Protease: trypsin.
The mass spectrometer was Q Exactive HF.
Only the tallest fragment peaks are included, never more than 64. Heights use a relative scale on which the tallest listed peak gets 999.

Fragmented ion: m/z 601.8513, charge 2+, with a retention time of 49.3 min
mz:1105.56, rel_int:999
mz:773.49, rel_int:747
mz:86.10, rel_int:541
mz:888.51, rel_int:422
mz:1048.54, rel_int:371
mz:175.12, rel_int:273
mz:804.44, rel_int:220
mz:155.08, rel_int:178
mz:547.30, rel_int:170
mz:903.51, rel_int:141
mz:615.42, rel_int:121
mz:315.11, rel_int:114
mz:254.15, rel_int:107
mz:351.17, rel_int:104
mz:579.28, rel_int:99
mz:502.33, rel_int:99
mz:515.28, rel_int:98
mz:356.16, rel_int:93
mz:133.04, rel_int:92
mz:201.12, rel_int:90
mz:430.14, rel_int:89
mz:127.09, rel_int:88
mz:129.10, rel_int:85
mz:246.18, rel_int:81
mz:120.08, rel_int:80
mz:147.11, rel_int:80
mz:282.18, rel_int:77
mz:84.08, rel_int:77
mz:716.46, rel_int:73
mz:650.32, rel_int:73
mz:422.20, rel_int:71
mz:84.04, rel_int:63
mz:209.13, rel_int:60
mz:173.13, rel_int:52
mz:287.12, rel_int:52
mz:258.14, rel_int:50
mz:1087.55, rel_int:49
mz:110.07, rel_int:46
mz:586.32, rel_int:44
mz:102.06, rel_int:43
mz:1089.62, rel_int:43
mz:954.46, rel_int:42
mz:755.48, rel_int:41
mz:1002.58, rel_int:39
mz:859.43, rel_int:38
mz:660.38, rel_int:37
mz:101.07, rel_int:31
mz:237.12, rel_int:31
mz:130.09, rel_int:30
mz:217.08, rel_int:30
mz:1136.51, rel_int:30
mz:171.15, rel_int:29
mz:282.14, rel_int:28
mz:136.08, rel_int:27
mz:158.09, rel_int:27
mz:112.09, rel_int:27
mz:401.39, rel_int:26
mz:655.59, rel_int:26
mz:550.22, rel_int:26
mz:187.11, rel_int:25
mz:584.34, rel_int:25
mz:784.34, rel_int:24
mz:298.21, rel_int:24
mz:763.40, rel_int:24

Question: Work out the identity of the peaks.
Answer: {"y1": 147.11, "y7": 804.44, "y8": 903.51, "y9": 1002.58, "y10": 1089.62, "b2": 201.12, "y1-H2O": 129.10, "y1-NH3": 130.09, "y2-NH3": 258.14, "y5-H2O": 586.32, "b3-H2O": 282.18, "a2": 173.13, "immonium Q-NH3": 84.04, "immonium K-NH3": 84.08, "immonium L/I": 86.10, "immonium Q": 101.07}

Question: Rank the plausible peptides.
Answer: ISVVSIDTIQK (99%)